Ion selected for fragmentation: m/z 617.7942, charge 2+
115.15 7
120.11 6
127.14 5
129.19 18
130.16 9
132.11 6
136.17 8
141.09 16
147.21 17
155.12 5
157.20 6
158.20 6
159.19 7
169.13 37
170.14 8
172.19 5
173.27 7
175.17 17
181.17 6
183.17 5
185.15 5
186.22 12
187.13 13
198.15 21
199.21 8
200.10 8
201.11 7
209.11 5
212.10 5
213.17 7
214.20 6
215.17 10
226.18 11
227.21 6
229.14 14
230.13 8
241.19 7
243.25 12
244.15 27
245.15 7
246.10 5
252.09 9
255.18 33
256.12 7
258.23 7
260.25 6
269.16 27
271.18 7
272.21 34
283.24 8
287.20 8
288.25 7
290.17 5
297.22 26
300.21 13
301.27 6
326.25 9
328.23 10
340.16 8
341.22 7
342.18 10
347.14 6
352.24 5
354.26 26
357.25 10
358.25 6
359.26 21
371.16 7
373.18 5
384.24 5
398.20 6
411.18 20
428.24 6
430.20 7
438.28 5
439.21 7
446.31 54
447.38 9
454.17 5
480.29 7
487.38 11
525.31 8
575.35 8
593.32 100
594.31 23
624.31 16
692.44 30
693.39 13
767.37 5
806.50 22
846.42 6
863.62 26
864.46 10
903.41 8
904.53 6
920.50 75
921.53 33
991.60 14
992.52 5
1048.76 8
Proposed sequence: EGGAGGNVFSSPR (firm, 99%)
Chemical formula: C51H79N17O19 | Matched intensity: 59% | Backbone bonds with an ion: 11 of 12 | Protein: DnaJ homolog subfamily A member 1 (724368, A0A7M7IFI5) | Residues whose order the peaks leave open: E1-G2
Peak identities:
120.11 → Imm-F
157.20 → y1-H2O
158.20 → y1-NH3
159.19 → a2
169.13 → b2-H2O
175.17 → y1
187.13 → b2
226.18 → b3-H2O
244.15 → b3
255.18 → y2-NH3
272.21 → y2
287.20 → a4
297.22 → b4-H2O
342.18 → y3-NH3
354.26 → b5-H2O
359.26 → y3
411.18 → b6-H2O
428.24 → y4-H2O
446.31 → y4
447.38 → y4 isotope
575.35 → y5-H2O
593.32 → y5
594.31 → y5 isotope
624.31 → b8-H2O
692.44 → y6
693.39 → y6 isotope
806.50 → y7
846.42 → y8-NH3
863.62 → y8
864.46 → y8 isotope
920.50 → y9
921.53 → y9 isotope
991.60 → y10
992.52 → y10 isotope

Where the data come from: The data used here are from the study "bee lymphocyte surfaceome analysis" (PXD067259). The sample was taken from Apis mellifera. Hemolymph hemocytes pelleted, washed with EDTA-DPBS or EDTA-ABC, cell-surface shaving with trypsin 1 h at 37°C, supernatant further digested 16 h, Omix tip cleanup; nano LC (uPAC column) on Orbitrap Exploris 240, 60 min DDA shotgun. Conditions of this sample: material: hemocytes; extract: cell-surface tryptic shaving peptides. Digestion of the proteins employed trypsin. Fragment spectra were generated by HCD and measured on Orbitrap Exploris 240. The fragment scans are low resolution (about ±0.5 m/z).